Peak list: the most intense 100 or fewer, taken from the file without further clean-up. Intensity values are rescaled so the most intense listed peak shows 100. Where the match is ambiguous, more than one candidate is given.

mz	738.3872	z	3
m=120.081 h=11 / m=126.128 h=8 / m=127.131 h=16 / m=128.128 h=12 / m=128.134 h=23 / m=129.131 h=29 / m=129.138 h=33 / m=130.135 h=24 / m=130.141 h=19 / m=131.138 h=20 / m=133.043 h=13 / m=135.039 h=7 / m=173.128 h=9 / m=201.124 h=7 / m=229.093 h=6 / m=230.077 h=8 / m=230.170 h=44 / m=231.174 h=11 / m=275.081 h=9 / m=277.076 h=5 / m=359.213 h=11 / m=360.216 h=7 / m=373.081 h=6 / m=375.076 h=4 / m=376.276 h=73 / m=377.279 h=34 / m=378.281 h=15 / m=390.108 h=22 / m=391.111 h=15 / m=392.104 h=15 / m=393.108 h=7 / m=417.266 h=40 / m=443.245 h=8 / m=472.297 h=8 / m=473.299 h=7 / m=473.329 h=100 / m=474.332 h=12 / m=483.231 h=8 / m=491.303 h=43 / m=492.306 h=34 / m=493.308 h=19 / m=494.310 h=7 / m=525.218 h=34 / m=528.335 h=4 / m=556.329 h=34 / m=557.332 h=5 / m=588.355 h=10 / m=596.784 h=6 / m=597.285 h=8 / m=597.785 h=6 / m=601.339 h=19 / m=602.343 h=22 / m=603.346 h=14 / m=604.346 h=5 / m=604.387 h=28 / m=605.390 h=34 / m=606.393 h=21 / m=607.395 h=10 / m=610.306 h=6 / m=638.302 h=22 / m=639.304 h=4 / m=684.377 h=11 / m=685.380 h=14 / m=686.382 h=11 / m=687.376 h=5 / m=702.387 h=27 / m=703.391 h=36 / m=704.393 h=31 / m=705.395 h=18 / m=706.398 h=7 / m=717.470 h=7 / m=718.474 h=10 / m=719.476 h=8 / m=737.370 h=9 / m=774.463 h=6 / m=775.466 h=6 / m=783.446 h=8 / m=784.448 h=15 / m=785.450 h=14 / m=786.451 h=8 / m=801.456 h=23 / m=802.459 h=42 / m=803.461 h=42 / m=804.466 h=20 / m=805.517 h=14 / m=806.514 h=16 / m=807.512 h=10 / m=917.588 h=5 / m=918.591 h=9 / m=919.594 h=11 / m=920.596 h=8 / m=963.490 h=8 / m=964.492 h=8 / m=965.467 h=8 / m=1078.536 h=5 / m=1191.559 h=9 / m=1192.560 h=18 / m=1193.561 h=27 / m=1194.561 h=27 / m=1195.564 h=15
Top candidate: (tmt)-SGC(triox)IVNNLAEFTVDPK(tmt)
Assignment confidence: highly likely, 90%
Lower-ranked matches: none in contention
Mods: a TMT 6/10/11-plex tag on the N-terminus, trioxidation on C3 and a TMT 6/10/11-plex tag on K16
Chemical formula: C90[13C]8H159N21[15N]2O32S
Theoretical neutral mass: 2212.1451 Da
Mass error: -2.4 ppm
Share of listed intensity explained: 34%
Bond coverage: 6 of 15
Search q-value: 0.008
Source protein: Filamin-B (FLNB, O75369)
Position in protein: 658-673
Protein's organism: Homo sapiens
Fragment matches:
376.28,y1
473.33,y2
588.36,y3
525.22,b3
638.30,b4
1078.54,b8
610.31,a4
120.08,imm. F
230.17,cleaved tag
126.13,reporter
127.13,reporter
128.13,reporter
128.13,reporter
129.13,reporter
129.14,reporter
130.14,reporter
130.14,reporter
131.14,reporter
231.17,cleaved tag isotope
377.28,y1 isotope
378.28,y1 2nd isotope
474.33,y2 isotope
639.30,b4 isotope

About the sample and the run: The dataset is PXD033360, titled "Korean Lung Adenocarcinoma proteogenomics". The sample originates from Homo sapiens. Recorded for this sample: material: lung tissue; clinical group: never-smoker lung adenocarcinoma without EGFR or ALK alteration; extract: tryptic peptides, high-pH reversed-phase fraction, global proteome; fraction: 18. The protease used was trypsin. Acquisition details: instrument Q Exactive, fragmentation HCD.